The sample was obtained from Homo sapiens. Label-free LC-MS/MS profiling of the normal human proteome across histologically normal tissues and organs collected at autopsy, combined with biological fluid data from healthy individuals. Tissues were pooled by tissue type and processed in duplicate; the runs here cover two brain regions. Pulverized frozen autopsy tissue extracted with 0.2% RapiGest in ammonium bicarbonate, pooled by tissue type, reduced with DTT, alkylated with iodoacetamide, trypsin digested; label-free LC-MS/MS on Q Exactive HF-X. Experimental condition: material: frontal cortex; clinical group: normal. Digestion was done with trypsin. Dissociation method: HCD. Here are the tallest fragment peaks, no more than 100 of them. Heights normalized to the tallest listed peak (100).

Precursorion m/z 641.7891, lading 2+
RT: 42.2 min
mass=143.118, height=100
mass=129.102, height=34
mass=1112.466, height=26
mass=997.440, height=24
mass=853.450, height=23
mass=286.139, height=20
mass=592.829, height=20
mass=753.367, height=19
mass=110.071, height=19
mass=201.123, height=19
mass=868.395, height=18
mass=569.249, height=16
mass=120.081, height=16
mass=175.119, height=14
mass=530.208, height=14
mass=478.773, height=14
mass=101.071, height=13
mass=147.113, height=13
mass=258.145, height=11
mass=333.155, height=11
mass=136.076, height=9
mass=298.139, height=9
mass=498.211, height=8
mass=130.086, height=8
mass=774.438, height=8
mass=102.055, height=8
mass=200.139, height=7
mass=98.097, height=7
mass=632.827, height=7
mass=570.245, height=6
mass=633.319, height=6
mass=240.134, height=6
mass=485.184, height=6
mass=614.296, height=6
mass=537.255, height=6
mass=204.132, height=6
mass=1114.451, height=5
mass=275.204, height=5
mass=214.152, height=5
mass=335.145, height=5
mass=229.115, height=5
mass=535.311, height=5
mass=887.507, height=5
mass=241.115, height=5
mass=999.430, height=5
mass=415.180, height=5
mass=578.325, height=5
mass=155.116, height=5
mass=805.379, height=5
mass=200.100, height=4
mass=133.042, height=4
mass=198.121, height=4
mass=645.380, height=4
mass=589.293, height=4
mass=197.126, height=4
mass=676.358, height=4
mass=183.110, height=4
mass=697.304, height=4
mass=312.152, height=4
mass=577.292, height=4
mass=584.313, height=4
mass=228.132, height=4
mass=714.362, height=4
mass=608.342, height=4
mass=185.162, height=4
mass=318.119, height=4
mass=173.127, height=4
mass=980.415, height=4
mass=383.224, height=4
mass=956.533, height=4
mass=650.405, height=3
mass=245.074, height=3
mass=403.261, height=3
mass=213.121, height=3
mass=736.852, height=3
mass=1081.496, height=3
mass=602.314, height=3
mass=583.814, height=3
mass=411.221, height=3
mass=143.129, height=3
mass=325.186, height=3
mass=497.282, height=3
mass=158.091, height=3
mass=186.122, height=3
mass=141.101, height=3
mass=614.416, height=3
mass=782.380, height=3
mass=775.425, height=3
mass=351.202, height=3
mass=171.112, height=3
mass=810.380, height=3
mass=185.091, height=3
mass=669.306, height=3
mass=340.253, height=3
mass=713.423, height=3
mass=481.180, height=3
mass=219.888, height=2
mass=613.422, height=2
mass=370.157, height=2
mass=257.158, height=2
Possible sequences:
1. (cam)-LDEDLAAYC(cam)R, 85%
Chemical formula: C53H83N15O20S
Theoretical neutral mass: 1281.5660 Da
Mass error: -1.8 ppm
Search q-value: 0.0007
Source protein: 2',3'-cyclic-nucleotide 3'-phosphodiesterase (CNP, P09543)
Protein's organism: Homo sapiens
Observed mass: 1281.564 Da
Order not shown by the fragments: L5-A6
Peak annotations: 175.119: y1 +R, 335.145: y2 +C(cam), 498.211: y3 +Y, 569.249: y4 +A, 753.367: y6 +LA, 868.395: y7 +D, 997.440: y8 +E, 1112.466: y9 +D, 171.112: b1 +(cam)-L, 286.139: b2 +D, 415.180: b3 +E, 530.208: b4 +D, 158.091: y1-NH3, 318.119: y2-NH3, 481.180: y3-NH3, 980.415: y8-NH3, 143.118: a1, 258.145: a2, 102.055: imm(E), 133.042: imm(C(cam)), 136.076: imm(Y)